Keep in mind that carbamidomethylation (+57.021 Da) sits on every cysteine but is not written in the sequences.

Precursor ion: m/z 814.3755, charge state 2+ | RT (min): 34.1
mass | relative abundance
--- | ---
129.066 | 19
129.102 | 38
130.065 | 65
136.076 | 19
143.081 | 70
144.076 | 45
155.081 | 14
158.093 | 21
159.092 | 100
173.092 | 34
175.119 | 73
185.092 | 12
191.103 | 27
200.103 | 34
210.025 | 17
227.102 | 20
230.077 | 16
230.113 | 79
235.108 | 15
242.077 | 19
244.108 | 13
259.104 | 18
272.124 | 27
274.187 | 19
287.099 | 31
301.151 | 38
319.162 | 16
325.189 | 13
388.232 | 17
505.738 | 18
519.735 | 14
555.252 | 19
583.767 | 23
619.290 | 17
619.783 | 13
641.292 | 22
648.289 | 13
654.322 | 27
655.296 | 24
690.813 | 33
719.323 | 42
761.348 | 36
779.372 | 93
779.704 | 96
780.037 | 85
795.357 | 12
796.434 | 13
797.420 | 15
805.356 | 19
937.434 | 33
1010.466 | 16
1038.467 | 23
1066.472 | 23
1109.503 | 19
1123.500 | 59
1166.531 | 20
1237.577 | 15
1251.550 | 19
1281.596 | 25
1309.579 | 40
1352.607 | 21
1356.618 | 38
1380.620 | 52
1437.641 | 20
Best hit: AAEPERPADEGWAGAT
Confidence in the match: confident
Monoisotopic mass: 1626.7274 Da
Precursor error: +5.5 ppm
Source protein: Filensin (BFSP1, Q12934)
Taxon: Homo sapiens
Specificity: one end was not made by the enzyme
Residues whose order the peaks leave open: P4-R6, P7-D9, A15-T16
Identified fragments: immonium W = 159.09, y3-H2O = 230.11, b2 = 143.08, b11 = 1123.50, b13 = 1380.62, b14^2 = 719.32, b12 = 1309.58, y13 = 1356.62, y4-H2O = 301.15, y2-H2O = 173.09, int(AGA) = 200.10, b9 = 937.43, b13^2 = 690.81, b3 = 272.12, y2 = 191.10, b6 = 654.32, b12^2 = 655.30, b10 = 1066.47, int(EP) = 227.10, b14 = 1437.64, int(AG) = 129.07, y4 = 319.16, int(GW) = 244.11

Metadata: Organism of origin: Homo sapiens. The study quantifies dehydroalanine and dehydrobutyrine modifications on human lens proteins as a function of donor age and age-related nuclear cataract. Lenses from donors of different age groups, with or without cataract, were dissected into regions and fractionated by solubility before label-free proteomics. The sample: material: lens fiber cells; extract: urea-insoluble fraction; lens region: cortex. The sample was digested using trypsin. Precursors were fragmented using HCD; instrument: Q Exactive.